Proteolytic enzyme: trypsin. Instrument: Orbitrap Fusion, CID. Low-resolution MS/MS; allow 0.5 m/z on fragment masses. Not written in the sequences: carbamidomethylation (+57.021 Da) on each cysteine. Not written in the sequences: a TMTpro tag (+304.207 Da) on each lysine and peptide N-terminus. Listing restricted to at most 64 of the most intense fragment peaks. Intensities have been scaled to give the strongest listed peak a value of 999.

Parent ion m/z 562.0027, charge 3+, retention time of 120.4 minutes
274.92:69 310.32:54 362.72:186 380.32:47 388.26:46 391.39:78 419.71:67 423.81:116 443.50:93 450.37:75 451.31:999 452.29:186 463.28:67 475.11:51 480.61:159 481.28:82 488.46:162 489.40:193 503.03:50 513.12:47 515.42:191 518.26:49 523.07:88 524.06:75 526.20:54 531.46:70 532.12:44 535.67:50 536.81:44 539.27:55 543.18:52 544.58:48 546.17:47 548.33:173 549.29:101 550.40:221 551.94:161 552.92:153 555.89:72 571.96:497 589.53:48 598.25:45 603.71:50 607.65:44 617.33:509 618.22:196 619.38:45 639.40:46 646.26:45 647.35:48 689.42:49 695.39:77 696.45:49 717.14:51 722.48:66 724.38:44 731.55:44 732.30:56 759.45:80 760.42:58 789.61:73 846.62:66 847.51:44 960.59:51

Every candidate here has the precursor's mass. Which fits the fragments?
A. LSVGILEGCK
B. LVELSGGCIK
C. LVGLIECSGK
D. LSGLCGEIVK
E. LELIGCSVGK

Answer: B

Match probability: 99%
Marked peaks: 451.31 [y1+], 724.38 [y3+], 362.72 [y3++], 419.71 [y5++], 463.28 [y6++], 646.26 [b3+], 759.45 [b4+], 846.62 [b5+], 423.81 [b5++], 960.59 [b7+], 480.61 [b7++], 617.33 [b9++], 443.50 [b6-H2O++], 551.94 [b8-H2O++], 489.40 [a2+], 847.51 [b5+ iso1]